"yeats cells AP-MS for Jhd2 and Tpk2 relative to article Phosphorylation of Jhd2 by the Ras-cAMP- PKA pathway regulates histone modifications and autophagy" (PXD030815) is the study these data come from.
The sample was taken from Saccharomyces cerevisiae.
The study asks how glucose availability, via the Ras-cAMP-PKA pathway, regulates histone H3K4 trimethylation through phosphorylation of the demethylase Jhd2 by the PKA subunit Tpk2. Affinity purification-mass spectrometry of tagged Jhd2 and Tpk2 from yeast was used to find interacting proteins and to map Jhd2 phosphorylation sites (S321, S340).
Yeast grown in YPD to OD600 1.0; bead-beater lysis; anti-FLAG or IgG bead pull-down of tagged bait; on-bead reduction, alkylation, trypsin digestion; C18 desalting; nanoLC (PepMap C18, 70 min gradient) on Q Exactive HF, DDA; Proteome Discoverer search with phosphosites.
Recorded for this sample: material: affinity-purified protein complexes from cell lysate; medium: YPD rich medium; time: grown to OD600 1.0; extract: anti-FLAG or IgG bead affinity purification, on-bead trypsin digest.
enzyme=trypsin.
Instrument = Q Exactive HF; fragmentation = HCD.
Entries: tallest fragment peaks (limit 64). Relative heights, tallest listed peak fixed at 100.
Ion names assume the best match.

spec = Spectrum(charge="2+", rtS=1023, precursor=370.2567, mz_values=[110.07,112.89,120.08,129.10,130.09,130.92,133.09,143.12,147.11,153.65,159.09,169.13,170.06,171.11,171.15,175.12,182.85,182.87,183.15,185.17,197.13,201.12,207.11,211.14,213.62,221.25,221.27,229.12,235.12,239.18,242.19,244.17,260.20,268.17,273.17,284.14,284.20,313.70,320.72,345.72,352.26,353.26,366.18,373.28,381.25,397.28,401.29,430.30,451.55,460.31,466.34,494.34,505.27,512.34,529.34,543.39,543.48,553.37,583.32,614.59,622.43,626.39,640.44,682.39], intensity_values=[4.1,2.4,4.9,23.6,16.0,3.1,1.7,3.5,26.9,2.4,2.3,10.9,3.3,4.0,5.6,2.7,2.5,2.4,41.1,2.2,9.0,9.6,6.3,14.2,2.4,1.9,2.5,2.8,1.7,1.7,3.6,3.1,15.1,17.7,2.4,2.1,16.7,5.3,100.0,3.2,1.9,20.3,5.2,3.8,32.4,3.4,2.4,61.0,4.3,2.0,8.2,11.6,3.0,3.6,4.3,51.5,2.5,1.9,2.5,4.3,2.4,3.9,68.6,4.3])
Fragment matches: 147.11 -> y1+ +K; 260.20 -> y2+ +L; 373.28 -> y3+ +L; 430.30 -> y4+ +G; 543.39 -> y5+ +I; 640.44 -> y6+ +P; 320.72 -> y6++; 197.13 -> b2+ +VP; 129.10 -> y1-H2O+; 130.09 -> y1-NH3+; 242.19 -> y2-H2O+; 169.13 -> a2+; 143.12 -> internal IG-CO; 171.11 -> internal IG; 183.15 -> internal PI-CO; 211.14 -> internal PI; 268.17 -> internal PIG; 284.20 -> internal IGL; 381.25 -> internal PIGL; 397.28 -> internal IGLL; 494.34 -> internal PIGLL
Putative IDs:
* VPIGLLK (prob. 99%)
Elemental formula: C36H66N8O8 | Monoisotopic mass: 738.5004 Da | Intensity explained: 77% | Source protein: Histone demethylase JHD2 (JHD2, P47156) | Precursor neutral mass: 738.499 Da | Peptide ends: one end was not made by the enzyme | Residues whose order the peaks leave open: none